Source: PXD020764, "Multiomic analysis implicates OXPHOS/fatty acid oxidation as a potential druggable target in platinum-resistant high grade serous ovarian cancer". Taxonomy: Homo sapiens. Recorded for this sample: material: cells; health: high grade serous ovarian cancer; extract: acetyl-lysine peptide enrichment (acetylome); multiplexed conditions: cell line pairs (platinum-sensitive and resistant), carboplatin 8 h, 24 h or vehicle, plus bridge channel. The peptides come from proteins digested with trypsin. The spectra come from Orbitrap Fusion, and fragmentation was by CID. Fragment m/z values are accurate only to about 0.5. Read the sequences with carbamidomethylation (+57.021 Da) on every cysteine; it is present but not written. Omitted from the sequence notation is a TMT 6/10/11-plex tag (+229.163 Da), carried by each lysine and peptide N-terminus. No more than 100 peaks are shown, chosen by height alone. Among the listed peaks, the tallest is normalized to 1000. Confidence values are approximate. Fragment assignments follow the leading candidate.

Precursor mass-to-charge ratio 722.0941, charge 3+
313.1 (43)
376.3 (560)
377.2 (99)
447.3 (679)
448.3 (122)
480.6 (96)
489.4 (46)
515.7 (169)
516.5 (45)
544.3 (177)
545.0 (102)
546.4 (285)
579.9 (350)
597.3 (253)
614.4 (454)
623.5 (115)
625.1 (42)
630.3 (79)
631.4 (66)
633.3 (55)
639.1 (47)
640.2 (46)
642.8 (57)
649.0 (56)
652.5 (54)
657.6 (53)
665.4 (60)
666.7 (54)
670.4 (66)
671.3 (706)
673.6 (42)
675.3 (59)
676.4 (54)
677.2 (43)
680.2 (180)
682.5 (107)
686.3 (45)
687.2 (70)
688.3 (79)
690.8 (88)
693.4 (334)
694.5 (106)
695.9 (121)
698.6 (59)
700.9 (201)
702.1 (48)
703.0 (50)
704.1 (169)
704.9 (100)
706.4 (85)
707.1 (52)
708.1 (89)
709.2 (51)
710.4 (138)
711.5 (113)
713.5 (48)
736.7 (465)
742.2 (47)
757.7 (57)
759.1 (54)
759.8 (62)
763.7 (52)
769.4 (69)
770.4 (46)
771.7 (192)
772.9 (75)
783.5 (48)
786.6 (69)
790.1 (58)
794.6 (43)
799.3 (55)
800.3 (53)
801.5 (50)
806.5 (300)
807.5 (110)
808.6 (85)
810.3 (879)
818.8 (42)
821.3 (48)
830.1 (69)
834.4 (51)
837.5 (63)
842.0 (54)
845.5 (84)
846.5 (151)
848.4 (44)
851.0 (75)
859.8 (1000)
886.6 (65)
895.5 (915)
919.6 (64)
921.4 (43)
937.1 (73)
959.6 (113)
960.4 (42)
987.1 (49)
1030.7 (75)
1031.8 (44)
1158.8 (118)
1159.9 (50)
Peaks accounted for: y1 +K = 376.3, y2 +A = 447.3, y3 +V = 546.4, y4 +M(ox) = 693.4, y5 +L = 806.5, y6 +L = 919.6, b6 = 846.5, b7 +I = 959.6, b8 +A = 1030.7, b8²⁺ = 515.7, b9²⁺ +G = 544.3, b10 +A = 1158.8, b10²⁺ = 579.9, b11²⁺ +S = 623.5, b12²⁺ +L = 680.2, b13²⁺ +L = 736.7, b14²⁺ +M(ox) = 810.3, b15²⁺ +V = 859.8, b16²⁺ +A = 895.5, b11-H2O²⁺ = 614.4, y2 13C = 448.3, y4 13C = 694.5, y5 13C = 807.5, b7 13C = 960.4, b8 13C = 1031.8, b10 13C = 1159.9
Interpretation: FMPAGLIAGASLLM(ox)VAK (confidence 99%)
Modified residues: oxidation on M14 | Calculated mass: 2163.2565 Da | Precursor error: +1.8 ppm | Share of listed intensity explained: 57% | Backbone bonds with an ion: 11 of 16 | Protein: Transmembrane protein 14C (TMEM14C, Q9P0S9) | Residues: 86-102 | Organism: Homo sapiens | Residues the ladder does not order: F1-L6